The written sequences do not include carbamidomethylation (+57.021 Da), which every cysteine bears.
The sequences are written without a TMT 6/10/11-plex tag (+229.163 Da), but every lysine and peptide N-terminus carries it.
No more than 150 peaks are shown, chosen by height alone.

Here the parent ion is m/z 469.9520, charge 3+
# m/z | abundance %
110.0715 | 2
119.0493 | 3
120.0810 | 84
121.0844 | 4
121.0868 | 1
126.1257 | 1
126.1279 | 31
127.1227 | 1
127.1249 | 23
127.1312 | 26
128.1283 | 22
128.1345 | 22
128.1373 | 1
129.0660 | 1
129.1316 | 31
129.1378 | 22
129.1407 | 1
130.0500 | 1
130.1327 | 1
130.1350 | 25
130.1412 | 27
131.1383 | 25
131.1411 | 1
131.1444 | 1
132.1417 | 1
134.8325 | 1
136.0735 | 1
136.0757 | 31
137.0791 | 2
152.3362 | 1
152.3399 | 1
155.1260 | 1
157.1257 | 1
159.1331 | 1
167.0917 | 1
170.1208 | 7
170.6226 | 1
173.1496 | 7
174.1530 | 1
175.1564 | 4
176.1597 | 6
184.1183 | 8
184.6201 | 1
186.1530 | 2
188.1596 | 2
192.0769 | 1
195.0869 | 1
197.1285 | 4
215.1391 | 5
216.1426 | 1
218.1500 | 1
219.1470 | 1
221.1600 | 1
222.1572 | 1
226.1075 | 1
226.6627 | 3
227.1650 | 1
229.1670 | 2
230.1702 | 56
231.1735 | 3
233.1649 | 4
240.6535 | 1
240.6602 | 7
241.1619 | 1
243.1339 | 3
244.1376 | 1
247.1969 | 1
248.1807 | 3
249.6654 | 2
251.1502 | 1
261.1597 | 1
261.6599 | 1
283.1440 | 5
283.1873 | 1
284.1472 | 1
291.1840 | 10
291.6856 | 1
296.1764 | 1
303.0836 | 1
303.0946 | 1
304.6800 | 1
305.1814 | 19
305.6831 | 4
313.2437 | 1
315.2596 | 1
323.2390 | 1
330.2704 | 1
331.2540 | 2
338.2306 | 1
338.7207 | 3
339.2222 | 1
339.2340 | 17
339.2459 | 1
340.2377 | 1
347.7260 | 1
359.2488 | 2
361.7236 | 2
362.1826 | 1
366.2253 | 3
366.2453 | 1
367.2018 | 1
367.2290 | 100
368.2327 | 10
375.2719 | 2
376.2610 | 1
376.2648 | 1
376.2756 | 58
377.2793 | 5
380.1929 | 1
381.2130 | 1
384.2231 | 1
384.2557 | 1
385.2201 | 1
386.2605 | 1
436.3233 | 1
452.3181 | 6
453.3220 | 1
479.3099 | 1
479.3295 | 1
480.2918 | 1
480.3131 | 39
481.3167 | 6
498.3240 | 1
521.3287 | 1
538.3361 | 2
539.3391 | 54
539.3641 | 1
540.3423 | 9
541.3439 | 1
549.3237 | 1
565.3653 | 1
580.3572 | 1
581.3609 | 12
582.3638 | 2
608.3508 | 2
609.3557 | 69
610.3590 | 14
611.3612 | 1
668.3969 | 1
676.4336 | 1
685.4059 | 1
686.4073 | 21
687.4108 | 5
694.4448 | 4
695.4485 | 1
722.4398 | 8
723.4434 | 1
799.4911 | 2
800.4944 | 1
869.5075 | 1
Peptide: HLEIFYK
Probability correct: 98%
Could also be: none close
PTMs: only the fixed ones | Calculated monoisotopic mass: 1406.8328 Da | Mass error: +1.0 ppm | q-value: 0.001 | Measured neutral mass: 1406.834 Da
Annotated peaks:
110.07	immonium H
120.08	immonium F
121.08	immonium F M+1
126.13	reporter ion
126.13	reporter ion
127.12	reporter ion
127.12	reporter ion
127.13	reporter ion
128.13	reporter ion
128.13	reporter ion
128.14	reporter ion
129.13	reporter ion
129.14	reporter ion
129.14	reporter ion
130.13	reporter ion
130.14	reporter ion
130.14	reporter ion
131.14	reporter ion
131.14	reporter ion
131.14	reporter ion
132.14	reporter ion M+1
136.08	immonium Y
137.08	immonium Y M+1
184.12	b(1)²⁺
184.62	b(1)²⁺ M+1
215.14	internal LE-CO
216.14	internal LE-CO M+1
230.17	intact tag
231.17	intact tag M+1
233.16	internal IF-CO
240.66	b(2)²⁺
241.16	b(2)²⁺ M+1
243.13	internal LE
244.14	internal LE M+1
261.16	internal IF
296.18	b(3)-H2O²⁺
305.18	b(3)²⁺
305.68	b(3)²⁺ M+1
339.23	a(1)
340.24	a(1) M+1
359.25	y(1)-NH3
361.72	b(4)²⁺
367.23	b(1)
368.23	b(1) M+1
376.28	y(1)
377.28	y(1) M+1
452.32	a(2)
453.32	a(2) M+1
480.31	b(2)
481.32	b(2) M+1
521.33	y(2)-H2O
539.34	y(2)
540.34	y(2) M+1
541.34	y(2) M+2
581.36	a(3)
582.36	a(3) M+1
609.36	b(3)
610.36	b(3) M+1
611.36	b(3) M+2
668.40	y(3)-H2O
686.41	y(3)
687.41	y(3) M+1
694.44	a(4)
695.45	a(4) M+1
722.44	b(4)
723.44	b(4) M+1
799.49	y(4)
800.49	y(4) M+1
869.51	b(5)

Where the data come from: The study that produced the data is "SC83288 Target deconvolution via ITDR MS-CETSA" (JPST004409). The sample was taken from Plasmodium falciparum. Experimental condition: run type: fraction series; material: live cells; treatment: SC83288 dose series and vehicle (DMSO); thermal challenge temperature: 37 °C; TMT channels: 10-point SC83288 concentration range and DMSO; fraction: 8. Peptides were produced with trypsin as the protease. Precursors were fragmented using HCD; instrument: Q Exactive.